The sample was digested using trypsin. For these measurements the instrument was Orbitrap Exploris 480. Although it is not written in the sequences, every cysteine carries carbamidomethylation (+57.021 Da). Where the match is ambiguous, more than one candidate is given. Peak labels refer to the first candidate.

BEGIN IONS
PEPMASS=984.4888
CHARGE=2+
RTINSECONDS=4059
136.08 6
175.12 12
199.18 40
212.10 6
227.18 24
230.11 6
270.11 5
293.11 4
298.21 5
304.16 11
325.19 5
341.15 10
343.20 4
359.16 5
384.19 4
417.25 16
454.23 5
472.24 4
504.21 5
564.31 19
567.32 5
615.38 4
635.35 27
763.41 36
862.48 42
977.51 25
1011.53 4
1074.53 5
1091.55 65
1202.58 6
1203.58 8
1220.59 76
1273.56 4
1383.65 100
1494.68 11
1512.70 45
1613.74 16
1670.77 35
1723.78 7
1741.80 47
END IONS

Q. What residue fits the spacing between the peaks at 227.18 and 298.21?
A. Taking the difference yields 71.03, in agreement with alanine (A), residue mass 71.04.

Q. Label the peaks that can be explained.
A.
| m/z | ion |
|---|---|
| 136.08 | imm(Y) |
| 175.12 | y1+ |
| 199.18 | a2+ |
| 212.10 | int. AGT-H2O |
| 227.18 | b2+ |
| 230.11 | int. AGT |
| 293.11 | int. EY |
| 298.21 | b3+ |
| 304.16 | y2+ |
| 343.20 | int. IAGT |
| 359.16 | int. AGTE |
| 417.25 | y3+ |
| 564.31 | y4+ |
| 567.32 | b6-H2O+ |
| 635.35 | y5+ |
| 763.41 | y6+ |
| 862.48 | y7+ |
| 977.51 | y8+ |
| 1074.53 | y9-NH3+ |
| 1091.55 | y9+ |
| 1202.58 | y10-H2O+ |
| 1220.59 | y10+ |
| 1383.65 | y11+ |
| 1494.68 | y12-H2O+ |
| 1512.70 | y12+ |
| 1613.74 | y13+ |
| 1670.77 | y14+ |
| 1723.78 | y15-H2O+ |
| 1741.80 | y15+ |

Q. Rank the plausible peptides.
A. LIAGTEYENDVQAFIER (confidence 99%)